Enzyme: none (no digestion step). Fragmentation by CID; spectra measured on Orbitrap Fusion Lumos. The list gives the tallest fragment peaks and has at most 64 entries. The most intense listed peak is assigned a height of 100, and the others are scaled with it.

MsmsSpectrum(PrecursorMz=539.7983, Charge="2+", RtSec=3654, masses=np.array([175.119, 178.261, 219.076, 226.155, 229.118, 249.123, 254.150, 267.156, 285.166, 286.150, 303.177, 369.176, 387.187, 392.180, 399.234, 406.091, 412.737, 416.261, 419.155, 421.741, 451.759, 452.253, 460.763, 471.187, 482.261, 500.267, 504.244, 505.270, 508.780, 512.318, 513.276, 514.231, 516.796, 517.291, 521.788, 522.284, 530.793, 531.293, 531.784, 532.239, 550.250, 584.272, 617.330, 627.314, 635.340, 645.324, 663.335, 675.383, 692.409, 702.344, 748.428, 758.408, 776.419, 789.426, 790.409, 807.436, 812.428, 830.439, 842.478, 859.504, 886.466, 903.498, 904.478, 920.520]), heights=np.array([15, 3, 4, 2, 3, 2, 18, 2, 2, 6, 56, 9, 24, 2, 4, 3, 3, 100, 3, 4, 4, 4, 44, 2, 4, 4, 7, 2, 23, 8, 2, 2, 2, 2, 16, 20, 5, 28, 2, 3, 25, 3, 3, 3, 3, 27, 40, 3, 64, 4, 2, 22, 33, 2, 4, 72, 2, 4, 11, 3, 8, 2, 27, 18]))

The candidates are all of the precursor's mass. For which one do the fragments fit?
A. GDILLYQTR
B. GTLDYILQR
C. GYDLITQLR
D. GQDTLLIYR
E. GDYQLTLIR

Select B (GTLDYILQR). The counts of b and y ions that match are 4 for A, 12 for B, 4 for C, 2 for D and 2 for E.

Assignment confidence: firm, 99%
What each peak is: y3 at 416.261, y6 at 807.436, y5 at 692.409, y2 at 303.177, y7^2+ at 460.763, b6 at 663.335, b7 at 776.419, b6-H2O at 645.324, b8 at 904.478, b5 at 550.250, b4 at 387.187, b7-H2O at 758.408, b3-H2O at 254.150, y7 at 920.520, y1 at 175.119, b4-H2O at 369.176, b8-H2O at 886.466, y4-NH3 at 512.318, y2-NH3 at 286.150, p-H2O^2+ at 530.793, y6-NH3 at 790.409, y7-H2O^2+ at 451.759, y3-NH3 at 399.234, y7-NH3^2+ at 452.253, int LD at 229.118, b5-H2O at 532.239, y5-NH3 at 675.383, a6 at 635.340, y2-H2O at 285.166, y7-NH3 at 903.498, y6-H2O at 789.426, a7 at 748.428, int LDY at 392.180